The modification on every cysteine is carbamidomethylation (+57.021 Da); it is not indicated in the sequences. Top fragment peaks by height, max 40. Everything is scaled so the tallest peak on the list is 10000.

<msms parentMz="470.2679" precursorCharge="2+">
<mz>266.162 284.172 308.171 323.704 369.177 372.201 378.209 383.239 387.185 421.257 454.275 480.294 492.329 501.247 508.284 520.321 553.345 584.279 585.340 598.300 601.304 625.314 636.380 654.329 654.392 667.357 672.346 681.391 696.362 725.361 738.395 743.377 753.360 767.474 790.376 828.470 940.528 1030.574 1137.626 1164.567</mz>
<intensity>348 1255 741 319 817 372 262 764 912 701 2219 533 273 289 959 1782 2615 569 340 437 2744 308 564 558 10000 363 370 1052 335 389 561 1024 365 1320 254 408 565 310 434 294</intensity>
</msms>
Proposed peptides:
1) DGITVAVHK (confident)
Calculated monoisotopic mass: 938.5185 Da
Intensity explained: 56%
Cleavages seen: 6 of 8
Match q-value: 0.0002
From protein: Ragulator complex protein LAMTOR5 (Lamtor5, Q9D1L9)
Protein positions: 80-88
Protein's organism: Mus musculus
Fragment assignments:
284.172 → y2
383.239 → y3
454.275 → y4
553.345 → y5
654.392 → y6
767.474 → y7
387.185 → b4
266.162 → y2-H2O
636.380 → y6-H2O
369.177 → b4-H2O
308.171 → int(AVH)

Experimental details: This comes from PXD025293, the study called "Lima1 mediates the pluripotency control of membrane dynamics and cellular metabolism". Sampled organism(s): Mus musculus. Experimental condition: treatment: proximity-dependent biotinylation of Lima1 interactors; extract: anti-biotin antibody enrichment of biotinylated peptides. Enzymatic digestion was performed using trypsin. Mass spectrometer: timsTOF Pro. Processing: isotope clusters collapsed and converted to charge 1; other peaks left as measured.